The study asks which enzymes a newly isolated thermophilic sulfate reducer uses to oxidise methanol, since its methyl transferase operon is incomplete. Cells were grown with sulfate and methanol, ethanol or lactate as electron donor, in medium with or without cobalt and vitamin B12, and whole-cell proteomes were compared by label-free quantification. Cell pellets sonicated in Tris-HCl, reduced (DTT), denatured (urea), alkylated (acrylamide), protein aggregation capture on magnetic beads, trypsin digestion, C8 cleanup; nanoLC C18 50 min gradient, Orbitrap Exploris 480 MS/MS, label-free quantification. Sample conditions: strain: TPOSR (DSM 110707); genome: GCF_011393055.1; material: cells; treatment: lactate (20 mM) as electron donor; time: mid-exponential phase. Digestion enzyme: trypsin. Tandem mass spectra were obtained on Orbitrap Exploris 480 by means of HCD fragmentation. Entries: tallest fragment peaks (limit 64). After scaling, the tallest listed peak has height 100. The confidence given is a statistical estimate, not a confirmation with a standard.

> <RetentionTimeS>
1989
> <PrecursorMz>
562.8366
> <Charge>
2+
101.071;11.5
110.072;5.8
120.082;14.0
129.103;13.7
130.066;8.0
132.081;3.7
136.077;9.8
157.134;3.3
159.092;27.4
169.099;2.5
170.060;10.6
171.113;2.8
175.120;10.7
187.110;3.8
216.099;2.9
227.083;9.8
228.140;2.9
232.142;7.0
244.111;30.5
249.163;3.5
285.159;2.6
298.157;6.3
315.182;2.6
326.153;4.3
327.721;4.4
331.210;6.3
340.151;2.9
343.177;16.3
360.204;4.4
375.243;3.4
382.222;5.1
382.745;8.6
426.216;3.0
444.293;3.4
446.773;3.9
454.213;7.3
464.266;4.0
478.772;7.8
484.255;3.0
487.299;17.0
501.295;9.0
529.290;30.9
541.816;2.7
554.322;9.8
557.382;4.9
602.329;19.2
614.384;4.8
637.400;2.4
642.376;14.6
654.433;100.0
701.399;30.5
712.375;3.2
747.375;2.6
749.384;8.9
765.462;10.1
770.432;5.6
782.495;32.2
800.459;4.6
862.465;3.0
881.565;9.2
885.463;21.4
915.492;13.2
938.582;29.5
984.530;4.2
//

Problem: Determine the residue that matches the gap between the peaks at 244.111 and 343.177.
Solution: The match is valine (V): gap 99.066, residue mass 99.068.

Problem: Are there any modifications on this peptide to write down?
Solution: No.

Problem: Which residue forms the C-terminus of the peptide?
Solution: Arginine, R.

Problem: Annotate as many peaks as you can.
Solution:
654.433	y(6)
782.495	y(7)
244.111	b(2)
938.582	y(9)
159.092	immonium W
343.177	b(3)
101.071	immonium Q
175.120	y(1)
765.462	y(7)-NH3
554.322	precursor-NH3^2
881.565	y(8)
454.213	b(4)-NH3
232.142	y(2)
331.210	y(3)
557.382	y(5)
327.721	y(6)^2
444.293	y(4)
315.182	a(3)
285.159	internal GVQ
637.400	y(6)-NH3

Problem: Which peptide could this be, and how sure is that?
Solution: WGVQPLLVGR (prob. 0.99)

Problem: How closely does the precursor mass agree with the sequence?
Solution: Against the calculated m/z of 562.8324, the error is +7.5 ppm.

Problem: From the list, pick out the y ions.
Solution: y1, y2, y3, y4, y5, y6, y7, y8 and y9.

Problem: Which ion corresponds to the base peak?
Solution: The peak at m/z 654.433 is assigned to y(6), which represents the last 6 residues (PLLVGR), charge 1+.

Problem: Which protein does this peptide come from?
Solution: Pyruvate kinase (SAMN02745219_02798, A0A1M6K6L6, Desulfofundulus thermosubterraneus), residues 412 to 421.